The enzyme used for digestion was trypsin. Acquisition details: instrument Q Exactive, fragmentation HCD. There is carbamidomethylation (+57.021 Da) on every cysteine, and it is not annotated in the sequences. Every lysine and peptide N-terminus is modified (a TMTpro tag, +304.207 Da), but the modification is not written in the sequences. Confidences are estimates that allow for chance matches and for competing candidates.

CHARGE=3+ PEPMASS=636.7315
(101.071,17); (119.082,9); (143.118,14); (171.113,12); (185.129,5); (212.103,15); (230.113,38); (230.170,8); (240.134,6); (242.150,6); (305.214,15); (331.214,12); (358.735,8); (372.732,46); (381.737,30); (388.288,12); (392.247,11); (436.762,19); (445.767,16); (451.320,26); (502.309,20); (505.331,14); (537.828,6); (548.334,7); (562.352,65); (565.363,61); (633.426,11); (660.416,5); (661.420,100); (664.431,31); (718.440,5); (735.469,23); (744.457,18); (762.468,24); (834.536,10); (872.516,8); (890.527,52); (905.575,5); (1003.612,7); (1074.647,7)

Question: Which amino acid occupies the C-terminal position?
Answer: Lysine [K].

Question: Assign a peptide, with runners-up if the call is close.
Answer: SLGVTQLAVAVNK (confident)

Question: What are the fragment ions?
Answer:
b4: 661.420
b3: 562.352
y2: 565.363
b6: 890.527
int(TQ): 230.113
y3: 664.431
y1: 451.320
b5: 762.468
y4: 735.469
b5-H2O: 744.457
imm Q: 101.071
whole tag: 305.214
int(TQ-H2O): 212.103
int(LG-CO): 143.118
b2: 505.331
int(LG): 171.113
a4: 633.426
b1: 392.247
y5: 834.536
b6-H2O: 872.516
b7: 1003.612
b8: 1074.647
y2-NH3: 548.334
int(QL): 242.150
y4-NH3: 718.440
int(LA): 185.129
y6: 905.575

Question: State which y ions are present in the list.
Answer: y1, y2, y3, y4, y5 and y6.

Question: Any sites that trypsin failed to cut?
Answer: Missed sites: 0.

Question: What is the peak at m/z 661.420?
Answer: mz=661.420; ion=b4; description=the first 4 residues (SLGV), charge 1+